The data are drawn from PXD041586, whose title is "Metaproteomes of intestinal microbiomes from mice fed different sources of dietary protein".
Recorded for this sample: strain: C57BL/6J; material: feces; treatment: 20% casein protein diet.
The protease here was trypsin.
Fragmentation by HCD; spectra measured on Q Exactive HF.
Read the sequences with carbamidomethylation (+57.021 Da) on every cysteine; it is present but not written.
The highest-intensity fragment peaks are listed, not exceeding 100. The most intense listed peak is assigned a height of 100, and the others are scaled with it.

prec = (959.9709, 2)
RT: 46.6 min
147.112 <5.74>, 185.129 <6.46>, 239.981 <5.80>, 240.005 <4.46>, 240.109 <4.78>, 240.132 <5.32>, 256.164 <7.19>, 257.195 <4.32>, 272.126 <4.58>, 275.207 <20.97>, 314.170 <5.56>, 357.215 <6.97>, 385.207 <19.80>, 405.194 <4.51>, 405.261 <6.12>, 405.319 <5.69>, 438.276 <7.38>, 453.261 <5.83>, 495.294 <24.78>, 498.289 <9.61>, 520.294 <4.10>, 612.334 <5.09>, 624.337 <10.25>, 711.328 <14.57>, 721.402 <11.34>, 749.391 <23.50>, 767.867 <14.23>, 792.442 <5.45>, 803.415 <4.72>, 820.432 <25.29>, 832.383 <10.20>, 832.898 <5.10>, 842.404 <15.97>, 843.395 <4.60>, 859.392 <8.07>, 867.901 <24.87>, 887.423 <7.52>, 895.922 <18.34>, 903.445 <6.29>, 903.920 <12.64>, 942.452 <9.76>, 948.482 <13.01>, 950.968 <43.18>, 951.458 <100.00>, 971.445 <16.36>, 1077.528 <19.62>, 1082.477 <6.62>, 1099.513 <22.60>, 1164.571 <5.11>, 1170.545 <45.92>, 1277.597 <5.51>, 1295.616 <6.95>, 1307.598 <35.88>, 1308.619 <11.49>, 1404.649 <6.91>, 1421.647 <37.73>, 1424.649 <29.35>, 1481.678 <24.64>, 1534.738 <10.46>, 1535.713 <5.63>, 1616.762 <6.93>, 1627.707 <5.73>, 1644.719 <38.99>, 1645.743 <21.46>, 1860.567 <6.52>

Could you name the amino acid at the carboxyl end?
K = lysine.

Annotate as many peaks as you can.
y1 +K 147.112
y2 +K 275.207
y3 +Y 438.276
y4 +G 495.294
y5 +E 624.337
y7 +SM 842.404
y8 +E 971.445
y9 +Q 1099.513
y10 +A 1170.545
y11 +H 1307.598
y12 +N 1421.647
y12 2+ 711.328
y13 +L 1534.738
y13 2+ 767.867
y14 2+ +E 832.383
y15 2+ +A 867.901
y16 2+ +A 903.445
b2 +LA 185.129
b3 +A 256.164
b4 +E 385.207
b5 +L 498.289
b6 +N 612.334
b7 +H 749.391
b8 +A 820.432
b9 +Q 948.482
b10 +E 1077.528
b11 +S 1164.571
b12 +M 1295.616
b13 +E 1424.649
b14 +G 1481.678
b15 +Y 1644.719
y2-H2O 257.195
y9-NH3 1082.477
y12-NH3 1404.649
y14-H2O 1645.743
y15-NH3 2+ 859.392
b8-NH3 803.415
b12-H2O 1277.597
b15-NH3 1627.707
a4 357.215
a7 721.402
prec-H2O 2+ 950.968
prec-NH3 2+ 951.458
internal-AAE 272.126
internal-AEL 314.170

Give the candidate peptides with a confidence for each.
LAAELNHAQESMEGYKK
Confidence in the match: very high

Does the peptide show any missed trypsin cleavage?
1 left uncut: after K16.

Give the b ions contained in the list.
b2, b3, b4, b5, b6, b7, b8, b9, b10, b11, b12, b13, b14 and b15.

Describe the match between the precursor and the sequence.
Error +0.9 ppm vs. calculated m/z 959.9700.

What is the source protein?
Keratin, type II cuticular Hb1 (Krt81, Q9ERE2, Mus musculus), residues 176 to 192 (shared; other genes: 2).